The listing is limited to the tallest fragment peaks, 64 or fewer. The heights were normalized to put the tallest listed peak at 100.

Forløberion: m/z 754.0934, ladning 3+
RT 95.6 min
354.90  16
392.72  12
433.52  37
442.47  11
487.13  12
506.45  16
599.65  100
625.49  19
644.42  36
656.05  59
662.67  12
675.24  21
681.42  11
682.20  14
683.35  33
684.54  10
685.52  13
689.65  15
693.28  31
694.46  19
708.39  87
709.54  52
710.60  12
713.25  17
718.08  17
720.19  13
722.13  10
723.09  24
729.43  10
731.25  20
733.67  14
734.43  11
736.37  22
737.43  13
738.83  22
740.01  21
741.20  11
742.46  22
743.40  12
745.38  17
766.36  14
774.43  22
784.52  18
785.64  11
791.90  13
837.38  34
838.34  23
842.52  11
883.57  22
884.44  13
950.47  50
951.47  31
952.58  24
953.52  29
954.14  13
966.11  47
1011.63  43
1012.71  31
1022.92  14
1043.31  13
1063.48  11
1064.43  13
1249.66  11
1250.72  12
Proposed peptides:
1. (tmt)-SLGPVTVQWLLEPHDAIR [very strong]
Modified residues: a TMT 6/10/11-plex tag on the N-terminus; Calculated monoisotopic mass: 2259.2578 Da; Error: +0.2 ppm; Protein match: Mucin-4 (MUC4, Q99102); Protein's organism: Homo sapiens; Peptide ends: one end was not made by the enzyme; Order taken from the database: S1-V5, P13-R18
Annotation: 708.39 is y6, 837.38 is y7, 950.47 is y8, 1063.48 is y9, 1249.66 is y10, 625.49 is y10++, 689.65 is y11++, 738.83 is y12++, 683.35 is b5, 784.52 is b6, 883.57 is b7, 1011.63 is b8, 599.65 is b9++, 656.05 is b10++, 684.54 is b5 iso1, 709.54 is y6 iso1, 785.64 is b6 iso1, 838.34 is y7 iso1, 884.44 is b7 iso1, 1012.71 is b8 iso1

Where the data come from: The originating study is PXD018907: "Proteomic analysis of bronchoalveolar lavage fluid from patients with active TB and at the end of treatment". Material from Homo sapiens was analysed. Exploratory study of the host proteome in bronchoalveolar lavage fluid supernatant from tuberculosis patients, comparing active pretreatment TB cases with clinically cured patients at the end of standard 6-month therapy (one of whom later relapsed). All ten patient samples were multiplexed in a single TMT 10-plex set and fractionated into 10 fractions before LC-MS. Sample details: material: bronchoalveolar lavage fluid supernatant; mixed groups: active TB pretreatment and end of treatment in one TMT set; extract: albumin and IgG depleted, C18 StageTip fractionated peptides; fraction: fraction 7. Proteolysis was carried out with trypsin. Acquired on Orbitrap Fusion Lumos with CID. Fragment masses are of low resolution, good to about 0.5 m/z.